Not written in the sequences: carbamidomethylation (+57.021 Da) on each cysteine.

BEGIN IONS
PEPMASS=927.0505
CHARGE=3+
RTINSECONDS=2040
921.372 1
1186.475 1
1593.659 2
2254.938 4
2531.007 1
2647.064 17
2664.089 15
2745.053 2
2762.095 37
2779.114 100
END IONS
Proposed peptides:
1. RDYSGSQGGYDRYSGGNYRDNYDN (prob. 0.60)
2. anything else (prob. 0.40)
Assigned peaks: 921.372 = precursor-NH3^3; 1186.475 = b11; 1593.659 = y13; 2254.938 = b20; 2647.064 = b23

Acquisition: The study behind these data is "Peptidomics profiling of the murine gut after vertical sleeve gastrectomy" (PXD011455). Sample species: Mus musculus. Experimental condition: extract: 80% acetonitrile supernatant, HLB solid phase extraction, reduced and alkylated peptides. No protease step here; the peptides were measured undigested. The instrument in this experiment was Q Exactive.